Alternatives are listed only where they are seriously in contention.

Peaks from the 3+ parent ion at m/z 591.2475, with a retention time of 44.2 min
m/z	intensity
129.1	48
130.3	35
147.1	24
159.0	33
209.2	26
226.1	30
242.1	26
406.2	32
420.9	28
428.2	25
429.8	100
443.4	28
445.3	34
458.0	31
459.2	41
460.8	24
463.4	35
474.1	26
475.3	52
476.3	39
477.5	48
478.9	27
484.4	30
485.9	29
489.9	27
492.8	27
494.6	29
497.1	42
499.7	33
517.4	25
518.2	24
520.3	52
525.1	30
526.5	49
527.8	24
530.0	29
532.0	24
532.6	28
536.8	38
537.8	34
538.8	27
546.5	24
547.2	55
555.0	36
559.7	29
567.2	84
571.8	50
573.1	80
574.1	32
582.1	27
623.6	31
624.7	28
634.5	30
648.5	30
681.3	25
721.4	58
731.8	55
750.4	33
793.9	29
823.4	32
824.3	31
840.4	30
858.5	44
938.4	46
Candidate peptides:
- ADS(+79.97)GDTSSIHSSANNTK | fairly high, 95%
Modifications: phosphorylation on S3; Chemical formula: C65H107N22O34P; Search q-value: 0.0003; Protein's organism: Saccharomyces cerevisiae; Measured neutral mass: 1770.721 Da; Order taken from the database: A1-G4, D5-S7, S8-I9, A13-T16
Ion assignments:
129.1	48	none
130.3	35	none
147.1	24	y1
159.0	33	a2
209.2	26	none
226.1	30	none
242.1	26	none
406.2	32	none
420.9	28	y8-H2O 2+
428.2	25	b5-H3PO4
429.8	100	y8 2+
443.4	28	none
445.3	34	none
458.0	31	b9 2+
459.2	41	none
460.8	24	none
463.4	35	none
474.1	26	none
475.3	52	none
476.3	39	none
477.5	48	none
478.9	27	none
484.4	30	none
485.9	29	none
489.9	27	none
492.8	27	none
494.6	29	none
497.1	42	none
499.7	33	none
517.4	25	b10-H2O 2+
518.2	24	none
520.3	52	none
525.1	30	none
526.5	49	b10 2+
527.8	24	none
530.0	29	y10 2+
532.0	24	none
532.6	28	none
536.8	38	none
537.8	34	none
538.8	27	none
546.5	24	none
547.2	55	y5
555.0	36	none
559.7	29	none
567.2	84	none
571.8	50	none
573.1	80	none
574.1	32	none
582.1	27	none
623.6	31	none
624.7	28	none
634.5	30	y6
648.5	30	none
681.3	25	y13 2+
721.4	58	y7
731.8	55	none
750.4	33	none
793.9	29	none
823.4	32	none
824.3	31	none
840.4	30	none
858.5	44	y8
938.4	46	none

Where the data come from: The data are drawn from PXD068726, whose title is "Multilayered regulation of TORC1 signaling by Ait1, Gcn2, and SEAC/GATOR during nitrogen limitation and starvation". The sample comes from Saccharomyces cerevisiae. The proteins underwent trypsin digestion. The measurements were made on Orbitrap Fusion Lumos. Low-resolution MS/MS; allow 0.5 m/z on fragment masses.